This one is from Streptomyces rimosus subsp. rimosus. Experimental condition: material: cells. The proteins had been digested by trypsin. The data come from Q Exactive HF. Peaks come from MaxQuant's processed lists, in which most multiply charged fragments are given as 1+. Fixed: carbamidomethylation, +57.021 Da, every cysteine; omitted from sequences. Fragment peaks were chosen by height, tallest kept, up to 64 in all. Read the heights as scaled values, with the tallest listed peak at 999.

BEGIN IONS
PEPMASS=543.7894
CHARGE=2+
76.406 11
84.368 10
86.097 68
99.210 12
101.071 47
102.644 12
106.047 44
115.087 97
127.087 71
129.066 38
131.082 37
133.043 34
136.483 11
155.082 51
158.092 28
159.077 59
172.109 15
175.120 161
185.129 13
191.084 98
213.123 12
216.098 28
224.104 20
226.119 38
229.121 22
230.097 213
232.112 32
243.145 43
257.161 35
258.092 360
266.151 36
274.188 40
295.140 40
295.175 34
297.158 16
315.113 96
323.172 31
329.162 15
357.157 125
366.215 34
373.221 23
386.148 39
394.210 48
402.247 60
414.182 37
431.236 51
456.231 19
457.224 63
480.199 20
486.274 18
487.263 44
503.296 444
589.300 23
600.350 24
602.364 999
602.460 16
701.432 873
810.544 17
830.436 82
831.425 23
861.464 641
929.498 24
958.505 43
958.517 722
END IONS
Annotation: 602.364: y5, 701.432: y6, 958.517: y8, 861.464: y7, 503.296: y4, 258.092: internal PC, 230.097: internal PC-CO, 175.120: y1, 357.157: internal PCV, 315.113: internal GPC, 127.087: internal GP-CO, 402.247: y3, 155.082: internal GP, 431.236: y7++, 101.071: a2, 274.188: y2, 386.148: b4, 129.066: b2, 226.119: b3, 414.182: internal GPCV, 257.161: y2-NH3, 133.043: immonium C(cam), 158.092: y1-NH3, 456.231: internal PCVV
ID: AGPCVVTQVR
Certainty: 0.99
Theoretical neutral mass: 1085.5652 Da; Precursor error: -0.8 ppm; Cleavages seen: 8 of 9; Protein match: Large ribosomal subunit protein uL3 (rplC, A0ABY3Z5R3); Species: Streptomyces rimosus; Observed mass: 1085.564 Da; Order taken from the database: A1-G2